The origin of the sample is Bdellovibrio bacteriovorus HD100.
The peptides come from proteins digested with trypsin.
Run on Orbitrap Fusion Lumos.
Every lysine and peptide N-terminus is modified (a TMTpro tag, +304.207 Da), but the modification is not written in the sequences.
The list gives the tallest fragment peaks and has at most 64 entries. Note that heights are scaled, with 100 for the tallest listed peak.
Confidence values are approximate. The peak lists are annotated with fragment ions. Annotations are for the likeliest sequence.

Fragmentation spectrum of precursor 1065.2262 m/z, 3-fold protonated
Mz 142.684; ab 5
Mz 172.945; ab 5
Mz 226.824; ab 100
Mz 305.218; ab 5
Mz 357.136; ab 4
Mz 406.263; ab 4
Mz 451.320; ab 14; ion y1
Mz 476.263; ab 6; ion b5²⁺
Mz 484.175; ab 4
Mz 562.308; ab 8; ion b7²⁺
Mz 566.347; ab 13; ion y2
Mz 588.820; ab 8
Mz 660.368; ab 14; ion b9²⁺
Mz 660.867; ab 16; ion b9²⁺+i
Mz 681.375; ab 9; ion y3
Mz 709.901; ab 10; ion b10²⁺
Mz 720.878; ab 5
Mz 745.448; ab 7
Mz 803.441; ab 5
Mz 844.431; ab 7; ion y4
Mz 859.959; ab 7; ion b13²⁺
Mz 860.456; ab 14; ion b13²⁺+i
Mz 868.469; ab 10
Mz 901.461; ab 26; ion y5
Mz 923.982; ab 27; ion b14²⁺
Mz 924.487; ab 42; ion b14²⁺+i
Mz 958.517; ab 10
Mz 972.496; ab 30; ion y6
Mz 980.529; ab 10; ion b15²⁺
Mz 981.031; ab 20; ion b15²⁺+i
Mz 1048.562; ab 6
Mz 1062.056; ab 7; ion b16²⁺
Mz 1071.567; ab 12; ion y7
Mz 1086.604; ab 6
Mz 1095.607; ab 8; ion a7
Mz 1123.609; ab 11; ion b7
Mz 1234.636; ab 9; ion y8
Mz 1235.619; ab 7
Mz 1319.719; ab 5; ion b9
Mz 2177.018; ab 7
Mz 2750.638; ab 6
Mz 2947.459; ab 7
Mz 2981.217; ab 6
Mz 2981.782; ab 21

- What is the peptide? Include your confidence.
  FRDIDATPVVEGNQLYVAGYDDK, 0.99